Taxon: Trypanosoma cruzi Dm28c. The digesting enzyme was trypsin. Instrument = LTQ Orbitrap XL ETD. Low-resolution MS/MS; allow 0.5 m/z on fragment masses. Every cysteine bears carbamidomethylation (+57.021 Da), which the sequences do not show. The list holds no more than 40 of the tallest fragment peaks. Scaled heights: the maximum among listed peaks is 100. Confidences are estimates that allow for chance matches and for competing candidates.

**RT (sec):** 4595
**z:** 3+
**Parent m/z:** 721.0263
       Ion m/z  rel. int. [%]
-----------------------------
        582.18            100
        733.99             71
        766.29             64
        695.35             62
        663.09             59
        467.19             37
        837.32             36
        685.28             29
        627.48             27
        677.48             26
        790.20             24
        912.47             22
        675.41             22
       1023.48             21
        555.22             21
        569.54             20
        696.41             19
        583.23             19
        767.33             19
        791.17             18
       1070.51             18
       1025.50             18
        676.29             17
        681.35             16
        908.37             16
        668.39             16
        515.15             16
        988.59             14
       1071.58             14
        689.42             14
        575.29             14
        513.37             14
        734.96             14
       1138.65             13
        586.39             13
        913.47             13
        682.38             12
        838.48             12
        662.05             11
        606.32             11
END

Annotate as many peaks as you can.
467.19  y3 +CCK
582.18  y4 +D
695.35  y5 +I
766.29  y6 +A
837.32  y7 +A
908.37  y8 +A
1023.48  y9 +D
515.15  b5
586.39  b6 +A
912.47  b9 +LNV
1025.50  b10 +L
513.37  b10++
1138.65  b11 +I
627.48  b12++ +D
663.09  b13++ +A
733.99  b15++ +AA
681.35  b7-H2O
689.42  b14-H2O++
583.23  y4 M+1
696.41  y5 M+1
767.33  y6 M+1
838.48  y7 M+1
913.47  b9 M+1

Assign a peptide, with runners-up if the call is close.
SVAQEALNVLIDAAAIDCCK [confident]

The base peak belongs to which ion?
That's y4 at m/z 582.18, in other words the last 4 residues (DCCK), charge 1+.